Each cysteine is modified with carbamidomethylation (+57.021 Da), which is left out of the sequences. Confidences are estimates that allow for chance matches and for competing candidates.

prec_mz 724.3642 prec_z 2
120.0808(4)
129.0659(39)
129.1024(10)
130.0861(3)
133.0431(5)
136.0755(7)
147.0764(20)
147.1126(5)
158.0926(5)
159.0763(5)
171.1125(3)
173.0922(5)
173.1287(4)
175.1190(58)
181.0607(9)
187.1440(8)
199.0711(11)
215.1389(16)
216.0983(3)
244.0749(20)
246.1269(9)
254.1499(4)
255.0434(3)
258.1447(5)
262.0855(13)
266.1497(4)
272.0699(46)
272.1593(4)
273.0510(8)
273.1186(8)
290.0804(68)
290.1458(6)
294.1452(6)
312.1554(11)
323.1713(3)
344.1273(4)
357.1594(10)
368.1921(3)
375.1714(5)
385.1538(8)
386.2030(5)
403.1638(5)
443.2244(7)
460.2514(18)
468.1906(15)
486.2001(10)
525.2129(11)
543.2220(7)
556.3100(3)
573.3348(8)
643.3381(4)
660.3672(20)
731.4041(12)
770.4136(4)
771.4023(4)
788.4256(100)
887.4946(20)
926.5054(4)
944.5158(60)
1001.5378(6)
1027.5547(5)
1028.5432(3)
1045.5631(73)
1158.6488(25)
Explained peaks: y1 +R at 175.1190 | y2 +D at 290.1458 | y4 +GL at 460.2514 | y5 +I at 573.3348 | y6 +S at 660.3672 | y7 +A at 731.4041 | y8 +G at 788.4256 | y9 +V at 887.4946 | y10 +G at 944.5158 | y11 +T at 1045.5631 | y12 +I at 1158.6488 | b2 +EC at 290.0804 | b3 +I at 403.1638 | y1-NH3 at 158.0926 | y2-NH3 at 273.1186 | y3-NH3 at 386.2030 | y4-NH3 at 443.2244 | y5-NH3 at 556.3100 | y6-NH3 at 643.3381 | y8-H2O at 770.4136 | y8-NH3 at 771.4023 | y10-H2O at 926.5054 | y11-H2O at 1027.5547 | y11-NH3 at 1028.5432 | b2-H2O at 272.0699 | b3-H2O at 385.1538 | b4-H2O at 486.2001 | b5-H2O at 543.2220 | a2 at 262.0855 | a3 at 375.1714 | internal GA at 129.0659 | internal TG at 159.0763 | internal IG at 171.1125 | internal IT-CO at 187.1440 | internal IT at 215.1389 | internal GAS at 216.0983 | internal ITG-H2O at 254.1499 | internal TGV at 258.1447 | internal ITG at 272.1593 | C(cam) immonium at 133.0431
Peptide: ECITGVGASIGLDR, confident
Chemical formula: C59H102N18O22S | Monoisotopic mass: 1446.7137 Da | Mass error: +0.1 ppm | Share of listed intensity explained: 79% | Neutral mass: 1446.714 Da

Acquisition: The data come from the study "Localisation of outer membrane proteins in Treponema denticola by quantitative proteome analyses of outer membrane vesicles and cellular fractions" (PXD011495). The material is from Treponema denticola ATCC 35405. The peptides result from digestion with trypsin. Recorded on Q Exactive.